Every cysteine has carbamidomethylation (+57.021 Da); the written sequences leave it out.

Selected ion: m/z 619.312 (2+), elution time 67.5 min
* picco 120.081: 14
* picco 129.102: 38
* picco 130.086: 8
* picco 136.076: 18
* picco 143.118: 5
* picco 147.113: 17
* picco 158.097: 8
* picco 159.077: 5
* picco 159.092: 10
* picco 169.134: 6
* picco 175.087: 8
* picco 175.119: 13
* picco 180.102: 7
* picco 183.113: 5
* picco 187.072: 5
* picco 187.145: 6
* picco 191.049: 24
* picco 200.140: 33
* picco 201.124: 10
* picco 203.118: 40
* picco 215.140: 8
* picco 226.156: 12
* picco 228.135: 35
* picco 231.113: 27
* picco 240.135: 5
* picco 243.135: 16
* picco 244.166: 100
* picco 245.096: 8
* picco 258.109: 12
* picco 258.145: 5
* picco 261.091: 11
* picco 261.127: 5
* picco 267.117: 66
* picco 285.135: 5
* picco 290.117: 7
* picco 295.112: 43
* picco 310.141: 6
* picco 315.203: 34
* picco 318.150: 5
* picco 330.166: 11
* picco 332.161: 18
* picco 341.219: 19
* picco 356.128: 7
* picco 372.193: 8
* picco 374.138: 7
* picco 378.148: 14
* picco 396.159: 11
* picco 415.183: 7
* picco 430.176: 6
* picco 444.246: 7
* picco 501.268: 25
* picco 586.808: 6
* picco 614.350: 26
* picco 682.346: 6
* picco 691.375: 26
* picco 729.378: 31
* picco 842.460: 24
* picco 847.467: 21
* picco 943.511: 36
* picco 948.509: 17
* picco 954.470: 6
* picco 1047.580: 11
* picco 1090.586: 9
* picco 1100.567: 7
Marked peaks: 147.11 (y1 +K), 244.17 (y2 +P), 315.20 (y3 +A), 444.25 (y4 +E), 501.27 (y5 +G), 614.35 (y6 +I), 729.38 (y7 +D), 842.46 (y8 +I), 943.51 (y9 +T), 1090.59 (y10 +F), 295.11 (b2 +M(+15.99)F), 396.16 (b3 +T), 129.10 (y1-H2O), 130.09 (y1-NH3), 226.16 (y2-H2O), 231.11 (b2-CH4SO), 332.16 (b3-CH4SO), 378.15 (b3-H2O), 267.12 (a2), 159.08 (int(GE-CO)), 187.07 (int(GE)), 187.15 (int(TI-CO)), 215.14 (int(TI)), 258.11 (int(GEA)), 330.17 (int(TID)), 415.18 (int(DIGE)), 120.08 (imm. F)
First choice: M(+15.99)FTIDIGEAPK
Assignment confidence: 99%
Modified residues: oxidation on M1 | Molecular formula: C55H88N12O18S | Theoretical neutral mass: 1236.6060 Da | Protein match: Transmembrane emp24 domain-containing protein 2 (TMED2, Q15363) | Location: 107-117 | Protein's organism: Homo sapiens | Measured neutral mass: 1236.609 Da

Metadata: Organism: Homo sapiens. Experimental condition: clinical group: histologically normal; time: fetal; material: liver; extract: basic reversed-phase peptide fractionation; method: basic reversed-phase fractionation, LTQ Orbitrap Elite; fraction: 17. The method of fragmentation was HCD.